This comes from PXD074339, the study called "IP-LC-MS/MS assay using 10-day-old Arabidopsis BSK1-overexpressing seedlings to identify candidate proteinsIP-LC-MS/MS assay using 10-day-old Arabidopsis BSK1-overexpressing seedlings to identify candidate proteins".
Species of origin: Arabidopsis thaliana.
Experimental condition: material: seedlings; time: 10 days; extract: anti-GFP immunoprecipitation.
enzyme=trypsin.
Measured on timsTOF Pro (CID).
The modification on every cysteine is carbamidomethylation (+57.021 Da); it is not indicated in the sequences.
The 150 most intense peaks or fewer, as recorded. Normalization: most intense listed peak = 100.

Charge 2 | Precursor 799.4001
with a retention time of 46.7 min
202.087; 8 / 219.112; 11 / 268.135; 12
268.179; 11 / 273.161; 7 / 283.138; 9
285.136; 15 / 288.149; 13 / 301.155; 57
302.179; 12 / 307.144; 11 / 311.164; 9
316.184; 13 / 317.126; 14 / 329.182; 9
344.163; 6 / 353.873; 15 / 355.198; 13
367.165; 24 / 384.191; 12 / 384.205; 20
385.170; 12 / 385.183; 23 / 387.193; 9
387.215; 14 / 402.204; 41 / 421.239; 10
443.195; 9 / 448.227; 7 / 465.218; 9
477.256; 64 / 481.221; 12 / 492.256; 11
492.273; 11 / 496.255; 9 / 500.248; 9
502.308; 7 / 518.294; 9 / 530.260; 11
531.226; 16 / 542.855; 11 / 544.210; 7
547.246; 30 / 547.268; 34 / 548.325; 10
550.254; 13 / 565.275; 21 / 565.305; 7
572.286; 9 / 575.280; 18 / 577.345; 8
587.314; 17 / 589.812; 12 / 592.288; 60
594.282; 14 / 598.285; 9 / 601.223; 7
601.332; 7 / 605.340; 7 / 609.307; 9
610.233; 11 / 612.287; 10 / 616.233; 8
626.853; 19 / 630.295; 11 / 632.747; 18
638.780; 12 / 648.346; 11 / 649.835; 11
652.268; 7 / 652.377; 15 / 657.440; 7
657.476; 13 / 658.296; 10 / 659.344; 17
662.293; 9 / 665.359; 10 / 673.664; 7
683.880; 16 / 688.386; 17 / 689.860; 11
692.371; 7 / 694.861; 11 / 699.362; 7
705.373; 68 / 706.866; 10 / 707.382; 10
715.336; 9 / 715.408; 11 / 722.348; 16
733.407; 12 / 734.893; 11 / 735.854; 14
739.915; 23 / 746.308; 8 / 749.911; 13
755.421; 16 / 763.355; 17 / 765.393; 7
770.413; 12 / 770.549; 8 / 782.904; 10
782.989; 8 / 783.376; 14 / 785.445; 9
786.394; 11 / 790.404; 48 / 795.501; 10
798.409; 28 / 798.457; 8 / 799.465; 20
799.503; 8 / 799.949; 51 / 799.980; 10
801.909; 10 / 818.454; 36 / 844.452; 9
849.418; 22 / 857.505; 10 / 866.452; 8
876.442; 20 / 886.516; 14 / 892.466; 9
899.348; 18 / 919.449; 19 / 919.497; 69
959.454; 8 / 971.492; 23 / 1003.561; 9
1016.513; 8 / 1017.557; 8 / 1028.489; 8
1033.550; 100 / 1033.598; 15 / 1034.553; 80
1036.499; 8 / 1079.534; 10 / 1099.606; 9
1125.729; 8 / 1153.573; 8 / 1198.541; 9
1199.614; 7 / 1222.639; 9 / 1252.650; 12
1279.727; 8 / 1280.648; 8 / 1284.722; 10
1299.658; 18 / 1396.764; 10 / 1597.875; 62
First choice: NSVTYNTLIDGLCK
Match probability: 0.99
Formula: C68H112N18O24S
Monoisotopic mass: 1596.7818 Da
Precursor mass error: +2.4 ppm
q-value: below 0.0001
Order taken from the database: N1-S2, G11-L12, C13-K14
Peak assignments:
1033.550  y(9)
1034.553  y(9) 13C
919.497  y(8)
705.373  y(6)
477.256  y(4)
592.288  y(5)
301.155  b(3)
790.404  precursor-H2O++
402.204  b(4)
818.454  y(7)
385.183  b(4)-NH3
565.275  b(5)
384.191  b(4)-H2O
589.812  y(10)-H2O++
307.144  y(2)
689.860  y(12)-H2O++
492.256  internal YNTL
662.293  b(6)-NH3
202.087  b(2)
1280.648  y(11)-NH3
1016.513  y(9)-NH3
273.161  a(3)